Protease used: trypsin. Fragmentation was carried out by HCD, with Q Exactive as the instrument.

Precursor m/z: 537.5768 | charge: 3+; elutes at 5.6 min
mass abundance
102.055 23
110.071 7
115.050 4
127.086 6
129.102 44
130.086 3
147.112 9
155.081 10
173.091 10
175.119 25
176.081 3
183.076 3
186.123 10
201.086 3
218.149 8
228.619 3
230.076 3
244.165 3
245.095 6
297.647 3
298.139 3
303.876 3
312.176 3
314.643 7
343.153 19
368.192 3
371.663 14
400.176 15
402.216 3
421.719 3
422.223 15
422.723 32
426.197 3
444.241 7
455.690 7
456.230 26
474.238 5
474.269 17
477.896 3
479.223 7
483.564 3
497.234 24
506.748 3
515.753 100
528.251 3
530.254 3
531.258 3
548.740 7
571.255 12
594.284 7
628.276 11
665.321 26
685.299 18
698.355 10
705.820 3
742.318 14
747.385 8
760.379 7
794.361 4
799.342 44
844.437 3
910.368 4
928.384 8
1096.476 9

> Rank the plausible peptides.
EAGKEPAEGGGGDGSHR
Confidence in the match: 0.99

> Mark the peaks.
m/z 102.06: a1
m/z 110.07: imm. H
m/z 115.05: internal-GG
m/z 173.09: a2
m/z 175.12: y1
m/z 183.08: b2-H2O
m/z 186.12: internal-GK
m/z 201.09: b2
m/z 228.62: y4²⁺
m/z 230.08: internal-GGD
m/z 297.65: b6-H2O²⁺
m/z 298.14: b6-NH3²⁺
m/z 312.18: y2
m/z 314.64: y6²⁺
m/z 343.15: y7²⁺
m/z 368.19: b4-H2O
m/z 371.66: y8²⁺
m/z 400.18: y9²⁺
m/z 426.20: b9-H2O²⁺
m/z 455.69: y10-H2O²⁺
m/z 456.23: y4
m/z 497.23: b5-H2O
m/z 548.74: y12²⁺
m/z 571.26: y5
m/z 594.28: b6-H2O
m/z 628.28: y6
m/z 665.32: b7-H2O
m/z 685.30: y7
m/z 705.82: y15²⁺
m/z 742.32: y8
m/z 794.36: b8-H2O
m/z 799.34: y9
m/z 910.37: y10-H2O
m/z 928.38: y10
m/z 1096.48: y12